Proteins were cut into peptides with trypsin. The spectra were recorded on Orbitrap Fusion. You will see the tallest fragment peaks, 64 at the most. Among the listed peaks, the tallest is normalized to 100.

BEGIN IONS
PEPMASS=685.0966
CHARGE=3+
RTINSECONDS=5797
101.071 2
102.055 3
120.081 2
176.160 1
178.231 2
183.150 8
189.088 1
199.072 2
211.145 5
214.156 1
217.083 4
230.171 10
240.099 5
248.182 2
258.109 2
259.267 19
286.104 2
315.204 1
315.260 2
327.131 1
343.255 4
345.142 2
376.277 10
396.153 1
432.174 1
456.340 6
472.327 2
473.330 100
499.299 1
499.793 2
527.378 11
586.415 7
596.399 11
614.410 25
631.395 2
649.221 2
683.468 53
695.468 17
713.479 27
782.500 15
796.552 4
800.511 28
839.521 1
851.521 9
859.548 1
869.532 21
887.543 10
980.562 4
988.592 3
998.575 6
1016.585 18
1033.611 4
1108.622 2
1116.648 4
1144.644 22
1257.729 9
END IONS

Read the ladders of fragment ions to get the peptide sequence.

The precursor, m/z 685.0966 with charge state 3+, has neutral mass 2052.268 Da.

y series, read from the C-terminus, beginning at water plus a proton (19.018):
y1 376.277: +357.259 = K(+229.16)
y2 473.330: +97.053 = P
y3 586.415: +113.085 = L/I
y4 683.468: +97.053 = P
y5 796.552: +113.084 = L/I
Interval from the last y ion to the full peptide (MH+): 1256.72 = an unassigned stretch

b ions, from the N-terminus, starting at a proton (1.007):
b1 343.255: +342.248 = L/I with the terminal +229.16
b2 456.340: +113.085 = L/I
b3 527.378: +71.038 = A
b4 614.410: +87.032 = S
b5 713.479: +99.069 = V
b6 800.511: +87.032 = S
b7 887.543: +87.032 = S
b8 1016.585: +129.042 = E
b9 1144.644: +128.059 = Q
b10 1257.729: +113.085 = L/I

For the matched peptide, [TMT6plex]-ILASVSSEQLLPLPK[TMT6plex], the calculated mass is 2052.260 Da. These steps cannot tell L from I.

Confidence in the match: very strong
Peak labels: 101.071 is imm(Q); 102.055 is imm(E); 183.150 is internal LP-CO; 189.088 is internal SE-CO; 199.072 is internal SE-H2O; 211.145 is internal LP; 217.083 is internal SE; 230.171 is tag ion; 240.099 is internal EQ-H2O; 258.109 is internal EQ; 315.260 is a1; 327.131 is internal SEQ-H2O; 343.255 is b1; 345.142 is internal SEQ; 376.277 is y1; 432.174 is internal SSEQ; 456.340 is b2; 473.330 is y2; 527.378 is b3; 586.415 is y3; 596.399 is b4-H2O; 614.410 is b4; 683.468 is y4; 695.468 is b5-H2O; 713.479 is b5; 782.500 is b6-H2O; 796.552 is y5; 800.511 is b6; 859.548 is a7; 869.532 is b7-H2O; 887.543 is b7; 988.592 is a8; 998.575 is b8-H2O; 1016.585 is b8; 1116.648 is a9; 1144.644 is b9; 1257.729 is b10